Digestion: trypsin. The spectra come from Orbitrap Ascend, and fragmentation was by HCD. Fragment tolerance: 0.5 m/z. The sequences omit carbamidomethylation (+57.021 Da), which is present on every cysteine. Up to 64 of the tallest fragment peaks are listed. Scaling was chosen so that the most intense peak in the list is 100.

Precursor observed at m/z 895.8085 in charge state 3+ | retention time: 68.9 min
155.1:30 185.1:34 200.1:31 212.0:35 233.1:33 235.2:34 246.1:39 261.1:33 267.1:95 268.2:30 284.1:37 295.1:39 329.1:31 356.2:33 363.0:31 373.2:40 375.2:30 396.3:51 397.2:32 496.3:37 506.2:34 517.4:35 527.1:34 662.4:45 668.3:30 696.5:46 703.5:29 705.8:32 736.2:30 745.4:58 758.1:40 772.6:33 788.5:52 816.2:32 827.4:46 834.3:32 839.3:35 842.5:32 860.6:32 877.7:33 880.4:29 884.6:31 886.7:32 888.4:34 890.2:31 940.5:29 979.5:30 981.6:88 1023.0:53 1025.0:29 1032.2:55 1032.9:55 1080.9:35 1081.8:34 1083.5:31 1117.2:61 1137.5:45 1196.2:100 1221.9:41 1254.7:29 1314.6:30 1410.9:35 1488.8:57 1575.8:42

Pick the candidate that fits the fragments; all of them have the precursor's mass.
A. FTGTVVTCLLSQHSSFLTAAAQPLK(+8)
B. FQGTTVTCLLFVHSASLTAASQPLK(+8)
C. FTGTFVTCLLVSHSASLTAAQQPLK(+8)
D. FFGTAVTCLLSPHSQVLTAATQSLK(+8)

The answer is D. b and y ions matched: 4 for A, 3 for B, 4 for C and 17 for D.

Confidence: firm, 99%
Identified fragments: 155.1 y1+ | 267.1 a2+ | 295.1 b2+ | 696.5 y13++ | 745.4 y14++ or y21+++ | 788.5 y15++ | 827.4 y8+ | 884.6 b8+ | 890.2 precursor-H2O+++ | 940.5 y9+ | 979.5 b9-H2O+ | 981.6 y18++ | 1032.2 y19++ | 1117.2 y21++ | 1196.2 y23++ | 1254.7 y12+ | 1488.8 y14+ | 1575.8 y15+